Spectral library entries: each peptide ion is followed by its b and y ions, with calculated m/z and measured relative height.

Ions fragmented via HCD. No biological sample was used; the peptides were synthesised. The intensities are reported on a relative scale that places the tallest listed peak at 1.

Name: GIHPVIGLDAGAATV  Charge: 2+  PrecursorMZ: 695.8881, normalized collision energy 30
110.071 : 0.12 <immonium H>
118.086 : 0.09 <y1>
171.113 : 0.05 <b2>
219.134 : 1.00 <y2>
308.172 : 0.48 <b3>
394.245 : 0.03 <b8 2+>
405.224 : 0.02 <b4>
418.230 : 0.02 <y5>
451.758 : 0.16 <b9 2+>
487.277 : 0.28 <b10 2+>
489.267 : 0.01 <y6>
504.293 : 0.16 <b5>
515.788 : 0.86 <b11 2+>
551.306 : 0.43 <b12 2+>
586.825 : 0.14 <b13 2+>
617.377 : 0.24 <b6>
637.349 : 0.13 <b14 2+>
674.398 : 0.10 <b7>
787.482 : 0.16 <b8>
902.509 : 0.27 <b9>
973.547 : 0.17 <b10>
1030.568 : 0.50 <b11>
1083.604 : 0.03 <y12>
1101.605 : 0.50 <b12>
1172.642 : 0.50 <b13>

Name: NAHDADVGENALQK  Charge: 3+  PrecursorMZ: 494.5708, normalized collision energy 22
147.113 : 0.15 <y1>
275.171 : 0.10 <y2>
287.171 : 0.04 <y5 2+>
312.622 : 0.12 <b6 2+>
323.146 : 0.03 <b3>
351.693 : 0.04 <y6 2+>
362.156 : 0.09 <b7 2+>
380.203 : 0.22 <y7 2+>
388.255 : 0.15 <y3>
390.667 : 0.11 <b8 2+>
429.738 : 0.09 <y8 2+>
438.173 : 0.02 <b4>
455.188 : 0.10 <b9 2+>
459.293 : 0.16 <y4>
509.210 : 0.04 <b5>
512.210 : 0.12 <b10 2+>
547.729 : 0.20 <b11 2+>
573.336 : 0.53 <y5>
604.271 : 0.02 <b12 2+>
624.237 : 1.00 <b6>
648.813 : 0.02 <y12 2+>
668.300 : 0.01 <b13 2+>
702.378 : 0.26 <y6>
723.306 : 0.41 <b7>
759.400 : 0.79 <y7>
780.327 : 0.20 <b8>
858.468 : 0.01 <y8>
909.370 : 0.09 <b9>
1094.450 : 0.04 <b11>

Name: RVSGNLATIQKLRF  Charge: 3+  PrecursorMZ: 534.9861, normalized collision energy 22
166.086 : 0.29 <y1>
314.182 : 0.40 <b6 2+>
322.187 : 0.24 <y2>
346.216 : 0.21 <y5 2+>
349.701 : 0.49 <b7 2+>
400.225 : 0.38 <b8 2+>
400.230 : 0.38 <b4>
402.758 : 0.34 <y6 2+>
435.271 : 0.47 <y3>
453.282 : 0.71 <y7 2+>
456.767 : 0.06 <b9 2+>
488.801 : 0.23 <y8 2+>
514.273 : 0.55 <b5>
545.343 : 0.08 <y9 2+>
563.366 : 0.74 <y4>
584.844 : 0.09 <b11 2+>
627.357 : 0.74 <b6>
641.385 : 0.28 <b12 2+>
691.425 : 1.00 <y5>
698.394 : 0.50 <b7>
723.925 : 0.07 <y13 2+>
799.442 : 0.44 <b8>
804.509 : 0.28 <y6>
905.557 : 0.57 <y7>
912.526 : 0.20 <b9>
976.594 : 0.08 <y8>
1040.585 : 0.11 <b10>

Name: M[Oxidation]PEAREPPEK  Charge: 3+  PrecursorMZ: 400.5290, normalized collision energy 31
147.113 : 0.85 <y1>
235.634 : 0.07 <y4 2+>
276.155 : 0.09 <y2>
365.663 : 0.07 <b6 2+>
373.208 : 0.48 <y3>
374.138 : 0.02 <b3>
378.206 : 0.09 <y6 2+>
413.725 : 0.36 <y7 2+>
470.261 : 0.64 <y4>
478.246 : 0.38 <y8 2+>
526.772 : 1.00 <y9 2+>
599.304 : 0.05 <y5>
730.319 : 0.02 <b6>
826.442 : 0.14 <y7>
955.484 : 0.12 <y8>

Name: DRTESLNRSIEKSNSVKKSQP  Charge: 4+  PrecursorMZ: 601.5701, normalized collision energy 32
116.071 : 1.00 <y1>
387.229 : 0.03 <y7 2+>
444.251 : 0.03 <y8 2+>
486.746 : 0.05 <b8 2+>
502.226 : 0.04 <b4>
506.262 : 0.05 <b13 3+>
544.276 : 0.14 <b14 3+>
586.805 : 0.07 <b10 2+>
649.008 : 0.13 <b17 3+>
651.326 : 0.23 <b11 2+>
691.706 : 0.17 <b18 3+>
715.373 : 0.25 <b12 2+>
763.403 : 0.80 <b20 3+>
763.415 : 0.80 <y20 3+>
908.961 : 0.05 <b16 2+>
973.008 : 0.05 <b17 2+>

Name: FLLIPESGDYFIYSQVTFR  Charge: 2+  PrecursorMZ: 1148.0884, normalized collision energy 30
175.119 : 0.02 <y1>
261.160 : 1.00 <b2>
374.244 : 0.69 <b3>
423.235 : 0.03 <y3>
487.328 : 0.02 <b4>
737.394 : 0.11 <y6>
900.457 : 0.20 <y7>
904.928 : 0.28 <y15 2+>
961.470 : 0.02 <y16 2+>
1013.541 : 0.10 <y8>
1160.610 : 0.13 <y9>
1323.673 : 0.15 <y10>
1495.722 : 0.07 <y12>
1582.754 : 0.09 <y13>
1808.849 : 0.41 <y15>

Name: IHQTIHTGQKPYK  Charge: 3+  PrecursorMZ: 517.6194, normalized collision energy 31
147.113 : 0.35 <y1>
251.150 : 0.53 <b2>
365.703 : 0.17 <b6 2+>
407.229 : 0.21 <y3>
479.759 : 0.14 <y8 2+>
480.257 : 1.00 <b4>
586.825 : 0.12 <y10 2+>
650.854 : 0.58 <y11 2+>
719.383 : 0.28 <y12 2+>
720.404 : 0.18 <y6>
821.452 : 0.19 <y7>

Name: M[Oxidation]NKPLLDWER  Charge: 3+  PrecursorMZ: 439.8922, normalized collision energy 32
175.119 : 0.24 <y1>
245.624 : 0.02 <y3 2+>
262.086 : 0.05 <b2>
300.662 : 0.01 <b5 2+>
303.138 : 0.01 <y4 2+>
304.162 : 0.21 <y2>
359.680 : 0.01 <y5 2+>
390.181 : 0.06 <b3>
464.748 : 0.04 <y7 2+>
487.233 : 0.04 <b4>
490.241 : 0.77 <y3>
528.795 : 0.03 <y8 2+>
585.817 : 0.01 <y9 2+>
600.317 : 0.19 <b5>
605.268 : 1.00 <y4>
713.401 : 0.01 <b6>
718.352 : 0.25 <y5>
828.428 : 0.01 <b7>
831.436 : 0.06 <y6>
928.489 : 0.13 <y7>

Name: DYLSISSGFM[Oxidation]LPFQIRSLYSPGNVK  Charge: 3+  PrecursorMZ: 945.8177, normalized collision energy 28
279.098 : 0.55 <b2>
392.182 : 0.23 <b3>
479.214 : 0.24 <b4>
514.298 : 0.13 <y5>
560.809 : 0.03 <y10 2+>
592.298 : 0.04 <b5>
601.330 : 0.04 <y6>
617.351 : 0.03 <y11 2+>
679.330 : 0.05 <b6>
764.394 : 0.03 <y7>
803.441 : 0.34 <y14 2+>
859.983 : 0.12 <y15 2+>
933.501 : 0.14 <y16 2+>
1007.035 : 0.15 <y17 2+>
1035.546 : 0.41 <y18 2+>
1036.530 : 0.23 <b18 2+>
1079.062 : 0.40 <y19 2+>
1122.578 : 1.00 <y20 2+>
1179.120 : 0.19 <y21 2+>
1222.636 : 0.40 <y22 2+>
1279.178 : 0.07 <y23 2+>
1605.875 : 0.05 <y14>

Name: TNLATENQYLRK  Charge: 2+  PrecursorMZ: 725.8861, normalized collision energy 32
147.113 : 0.02 <y1>
216.098 : 1.00 <b2>
303.214 : 0.10 <y2>
329.182 : 0.37 <b3>
400.219 : 0.06 <b4>
411.235 : 0.02 <y6 2+>
416.298 : 0.06 <y3>
475.756 : 0.01 <y7 2+>
501.267 : 0.02 <b5>
526.280 : 0.07 <y8 2+>
561.799 : 0.09 <y9 2+>
579.361 : 0.09 <y4>
618.341 : 0.13 <y10 2+>
630.309 : 0.01 <b6>
675.362 : 0.05 <y11 2+>
707.420 : 0.07 <y5>
744.352 : 0.01 <b7>
821.463 : 0.22 <y6>
872.411 : 0.01 <b8>
950.505 : 0.23 <y7>
1051.553 : 0.57 <y8>
1122.590 : 0.54 <y9>
1235.674 : 0.16 <y10>
1304.659 : 0.01 <b11>
1349.717 : 0.01 <y11>

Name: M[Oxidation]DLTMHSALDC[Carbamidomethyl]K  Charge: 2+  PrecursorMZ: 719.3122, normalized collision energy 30
147.113 : 0.38 <y1>
263.070 : 0.41 <b2>
307.143 : 1.00 <y2>
376.154 : 0.27 <b3>
422.170 : 0.12 <y3>
477.201 : 0.11 <b4>
588.281 : 0.27 <y10 2+>
606.292 : 0.11 <y5>
693.324 : 0.32 <y6>
830.383 : 0.41 <y7>
961.423 : 0.30 <y8>
1062.471 : 0.45 <y9>
1131.481 : 0.36 <b10>